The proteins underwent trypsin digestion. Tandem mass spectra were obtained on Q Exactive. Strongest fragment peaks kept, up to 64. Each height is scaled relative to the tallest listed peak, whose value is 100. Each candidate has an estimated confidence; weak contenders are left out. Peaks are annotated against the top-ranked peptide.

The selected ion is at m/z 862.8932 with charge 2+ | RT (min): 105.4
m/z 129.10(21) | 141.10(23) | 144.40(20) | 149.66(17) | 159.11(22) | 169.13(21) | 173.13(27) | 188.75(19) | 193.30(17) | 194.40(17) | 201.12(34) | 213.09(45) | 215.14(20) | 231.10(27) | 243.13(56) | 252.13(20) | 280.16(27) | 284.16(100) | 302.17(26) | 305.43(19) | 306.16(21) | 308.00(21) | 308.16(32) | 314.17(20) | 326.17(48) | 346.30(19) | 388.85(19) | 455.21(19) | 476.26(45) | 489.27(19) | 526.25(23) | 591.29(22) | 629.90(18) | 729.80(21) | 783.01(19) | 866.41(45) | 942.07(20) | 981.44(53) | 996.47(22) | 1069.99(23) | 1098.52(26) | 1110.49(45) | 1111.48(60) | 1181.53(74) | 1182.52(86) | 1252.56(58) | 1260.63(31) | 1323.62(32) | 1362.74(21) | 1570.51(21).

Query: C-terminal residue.
Residue: arginine (R).

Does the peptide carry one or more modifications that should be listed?
No modifications to list.

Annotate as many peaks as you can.
y2 +MR = 306.16; y4 +AV = 476.26; y5 +D = 591.29; y7 +FQ = 866.41; y8 +D = 981.44; y9 +E = 1110.49; y10 +A = 1181.53; y11 +A = 1252.56; b2 +ET = 231.10; b2-H2O = 213.09; b3-H2O = 326.17; b4-H2O = 455.21; b5-H2O = 526.25; int(LEA) = 314.17; y10 isotope = 1182.52

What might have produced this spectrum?
ETLEAAEDFQDAVMR (almost certain)

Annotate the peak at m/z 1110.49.
The ion at m/z 1110.49 is y9, corresponding to the last 9 residues (EDFQDAVMR), charge 1+.